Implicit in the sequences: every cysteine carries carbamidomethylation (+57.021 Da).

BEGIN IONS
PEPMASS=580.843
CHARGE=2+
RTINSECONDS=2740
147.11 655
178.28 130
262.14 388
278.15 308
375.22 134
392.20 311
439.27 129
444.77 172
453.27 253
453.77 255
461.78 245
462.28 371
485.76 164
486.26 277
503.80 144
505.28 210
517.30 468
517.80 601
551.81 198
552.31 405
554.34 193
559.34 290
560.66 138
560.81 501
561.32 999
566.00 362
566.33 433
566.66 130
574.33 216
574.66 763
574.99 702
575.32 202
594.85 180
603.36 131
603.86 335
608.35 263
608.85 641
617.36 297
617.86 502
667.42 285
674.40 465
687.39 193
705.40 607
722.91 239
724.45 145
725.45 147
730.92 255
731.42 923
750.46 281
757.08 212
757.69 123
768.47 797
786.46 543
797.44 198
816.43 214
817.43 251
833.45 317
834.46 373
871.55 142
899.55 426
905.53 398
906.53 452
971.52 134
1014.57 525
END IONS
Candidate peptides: not identified
Measured neutral mass: 1159.671 Da

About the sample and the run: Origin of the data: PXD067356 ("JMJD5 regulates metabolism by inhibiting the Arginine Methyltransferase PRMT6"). The study covers Homo sapiens and Mus musculus. PAC digest on HILIC beads (KingFisher) with trypsin; nanoLC on 25 cm Aurora C18 column, 70 min gradient; Orbitrap Fusion Lumos, DIA mode (45 windows). Sample details: genotype: JMJD5 catalytically dead mutant. Protein cleavage by trypsin. Tandem mass spectra were obtained on Orbitrap Fusion Lumos by means of HCD fragmentation.